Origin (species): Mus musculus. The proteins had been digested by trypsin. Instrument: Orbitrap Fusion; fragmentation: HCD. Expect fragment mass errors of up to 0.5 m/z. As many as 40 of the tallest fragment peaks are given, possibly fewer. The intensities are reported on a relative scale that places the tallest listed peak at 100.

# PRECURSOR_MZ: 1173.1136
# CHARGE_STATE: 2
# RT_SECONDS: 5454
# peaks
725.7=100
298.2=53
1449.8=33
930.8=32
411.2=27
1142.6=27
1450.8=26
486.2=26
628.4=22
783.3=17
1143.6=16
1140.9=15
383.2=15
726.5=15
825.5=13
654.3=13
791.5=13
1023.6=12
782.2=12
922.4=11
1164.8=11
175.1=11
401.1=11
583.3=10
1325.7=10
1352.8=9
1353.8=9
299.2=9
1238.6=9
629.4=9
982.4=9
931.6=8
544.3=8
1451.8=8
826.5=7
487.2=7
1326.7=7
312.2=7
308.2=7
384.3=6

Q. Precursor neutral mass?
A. Result 2344.213 Da; calc: (m/z − 1.00728) × 2.

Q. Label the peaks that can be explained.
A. 1142.6 (y10); 628.4 (y11^2 +L); 1352.8 (y12 +P); 1449.8 (y13 +P); 725.7 (y13^2); 782.2 (y14^2 +L); 930.8 (y17^2 +PAE); 312.2 (b3 +[Gln->pyro-Glu]-QSL); 383.2 (b4 +A); 486.2 (b5 +C); 583.3 (b6 +P); 654.3 (b7 +A); 783.3 (b8 +E); 1238.6 (y11-NH3); 487.2 (b5 isotope); 1143.6 (y10 isotope); 1353.8 (y12 isotope); 1450.8 (y13 isotope)

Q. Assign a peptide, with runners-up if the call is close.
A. [Gln->pyro-Glu]-QSLACPAELPPLPSGLERDQIK - 99%

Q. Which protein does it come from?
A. Protein Shroom2 (Shroom2, A2ALU4), residues 1097 to 1118.

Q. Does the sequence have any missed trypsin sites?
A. 1, located after R18.

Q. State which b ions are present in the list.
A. b3, b4, b5, b6, b7 and b8.

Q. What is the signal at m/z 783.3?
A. Ion: b8. m/z: 783.3. Corresponds to the first 8 residues (QSLACPAE), charge 1+.